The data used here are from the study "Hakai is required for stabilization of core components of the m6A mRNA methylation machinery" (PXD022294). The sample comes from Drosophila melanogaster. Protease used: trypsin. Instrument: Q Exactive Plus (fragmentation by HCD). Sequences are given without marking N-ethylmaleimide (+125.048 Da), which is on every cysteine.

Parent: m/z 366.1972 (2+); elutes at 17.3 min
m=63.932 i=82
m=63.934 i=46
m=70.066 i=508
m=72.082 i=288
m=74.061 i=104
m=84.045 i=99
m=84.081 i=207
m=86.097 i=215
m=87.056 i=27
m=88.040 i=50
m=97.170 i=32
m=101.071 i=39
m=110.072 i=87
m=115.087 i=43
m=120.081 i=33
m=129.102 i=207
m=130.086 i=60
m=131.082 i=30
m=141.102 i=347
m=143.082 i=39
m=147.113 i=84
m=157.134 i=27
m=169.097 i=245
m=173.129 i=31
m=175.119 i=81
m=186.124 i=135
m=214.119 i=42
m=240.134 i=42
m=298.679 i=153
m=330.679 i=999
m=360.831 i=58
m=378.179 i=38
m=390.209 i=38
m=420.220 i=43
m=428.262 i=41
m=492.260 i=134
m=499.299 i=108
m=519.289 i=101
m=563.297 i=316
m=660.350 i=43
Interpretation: APAAM[Oxidation]VR (confidence 0.95)
Modified residues: oxidation on M5 | Formula: C30H54N10O9S | Calculated mass: 730.3796 Da | Precursor mass error: +0.3 ppm | Observed mass: 730.380 Da | Stretches of unproven order: A4-V6
What each peak is:
ion	m/z
P immonium	70.066
V immonium	72.082
internal AA-CO	115.087
a2	141.102
internal AA	143.082
b2	169.097
y1	175.119
b3	240.134
y6-CH4SO^2	298.679
y6^2	330.679
y4-CH4SO	428.262
y4	492.260
y5-CH4SO	499.299
y5	563.297
y6	660.350